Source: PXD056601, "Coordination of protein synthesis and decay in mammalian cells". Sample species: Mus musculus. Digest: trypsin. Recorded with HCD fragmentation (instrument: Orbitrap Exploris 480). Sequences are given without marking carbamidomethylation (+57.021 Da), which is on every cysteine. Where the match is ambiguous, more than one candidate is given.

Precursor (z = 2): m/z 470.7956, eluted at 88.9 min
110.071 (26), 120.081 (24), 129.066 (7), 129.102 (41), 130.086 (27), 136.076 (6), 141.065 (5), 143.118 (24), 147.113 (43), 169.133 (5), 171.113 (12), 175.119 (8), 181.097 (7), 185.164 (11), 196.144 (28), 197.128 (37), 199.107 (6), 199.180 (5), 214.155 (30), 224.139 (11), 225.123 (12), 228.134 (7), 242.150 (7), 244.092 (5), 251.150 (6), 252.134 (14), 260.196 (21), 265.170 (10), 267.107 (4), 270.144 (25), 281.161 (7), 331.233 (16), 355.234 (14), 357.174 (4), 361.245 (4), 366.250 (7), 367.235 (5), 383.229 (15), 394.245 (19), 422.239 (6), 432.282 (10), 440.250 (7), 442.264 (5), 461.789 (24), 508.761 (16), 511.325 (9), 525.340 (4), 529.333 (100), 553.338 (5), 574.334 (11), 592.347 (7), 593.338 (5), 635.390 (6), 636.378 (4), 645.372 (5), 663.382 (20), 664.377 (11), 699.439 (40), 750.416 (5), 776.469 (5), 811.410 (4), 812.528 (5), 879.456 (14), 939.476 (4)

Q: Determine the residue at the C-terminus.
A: That is lysine (K).

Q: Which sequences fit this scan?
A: QLGLPTALK (confidence 99%)

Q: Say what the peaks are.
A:
- y5, 529.333
- y1, 147.113
- y1-H2O, 129.102
- y7, 699.439
- a2, 214.155
- y1-NH3, 130.086
- internal PTA, 270.144
- internal LG-CO, 143.118
- precursor-H2O^2, 461.789
- y2, 260.196
- b7-H2O, 663.382
- b4-H2O, 394.245
- y3, 331.233
- internal LPTA, 383.229
- internal PTA-H2O, 252.134
- b2-NH3, 225.123
- internal LG, 171.113
- b2-H2O, 224.139
- y5^2, 265.170
- y4, 432.282
- y5-H2O, 511.325
- b3-H2O, 281.161
- b6-H2O, 592.347
- internal PT-H2O, 181.097
- b2, 242.150
- internal PT, 199.107
- y8, 812.528
- b8-H2O, 776.469

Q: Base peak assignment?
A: The peak at m/z 529.333 comes from y5, that is, the last 5 residues (PTALK), charge 1+.

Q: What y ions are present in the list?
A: y1, y2, y3, y4, y5, y7 and y8.

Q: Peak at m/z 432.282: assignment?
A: For m/z 432.282, the assignment is y4: the last 4 residues (TALK), charge 1+.

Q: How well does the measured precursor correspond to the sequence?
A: m/z (calc) = 470.7949; error = +1.4 ppm.